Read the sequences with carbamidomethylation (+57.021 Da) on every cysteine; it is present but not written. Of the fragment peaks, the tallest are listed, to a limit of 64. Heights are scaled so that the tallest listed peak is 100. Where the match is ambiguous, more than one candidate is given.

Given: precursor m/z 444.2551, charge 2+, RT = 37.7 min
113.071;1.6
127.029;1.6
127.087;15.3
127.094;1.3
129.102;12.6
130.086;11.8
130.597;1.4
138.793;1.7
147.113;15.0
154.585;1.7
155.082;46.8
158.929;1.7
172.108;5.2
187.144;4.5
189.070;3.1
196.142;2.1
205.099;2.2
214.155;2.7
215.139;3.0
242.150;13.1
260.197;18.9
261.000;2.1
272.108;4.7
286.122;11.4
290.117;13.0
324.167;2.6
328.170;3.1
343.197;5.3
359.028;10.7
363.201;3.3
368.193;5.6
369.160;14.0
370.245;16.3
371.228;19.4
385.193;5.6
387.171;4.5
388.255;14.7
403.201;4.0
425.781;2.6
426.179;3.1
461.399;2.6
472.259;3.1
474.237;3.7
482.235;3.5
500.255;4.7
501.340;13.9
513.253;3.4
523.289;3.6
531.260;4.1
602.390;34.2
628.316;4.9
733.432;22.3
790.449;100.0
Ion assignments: 790.449 = y7; 155.082 = b2; 602.390 = y5; 733.432 = y6; 371.228 = y3-NH3; 260.197 = y2; 370.245 = y3-H2O; 127.087 = a2; 147.113 = y1; 388.255 = y3; 369.160 = b4-H2O; 501.340 = y4; 242.150 = internal-LQ; 290.117 = internal-GMT; 129.102 = y1-H2O; 130.086 = y1-NH3; 286.122 = b3; 343.197 = internal-TLQ; 628.316 = b6; 272.108 = internal-GMT-H2O; 500.255 = b5; 387.171 = b4; 187.144 = internal-TL-CO; 403.201 = internal-GMTL; 474.237 = internal-MTLQ; 472.259 = a5; 189.070 = internal-GM; 215.139 = internal-TL; 214.155 = internal-LQ-CO
Proposed peptides:
1. PGMTLQLK (almost certain)
PTMs: none | Formula: C39H70N10O11S | Precursor error: +1.2 ppm | Intensity explained: 85% | Bonds covered: 7 of 7 | Source protein: Surfactant-associated protein 2 (SFTA2, Q6UW10) | Residues: 22-29 | Precursor neutral mass: 886.496 Da | Residues whose order the peaks leave open: none

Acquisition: The sample material stems from Homo sapiens. Fragmentation: HCD.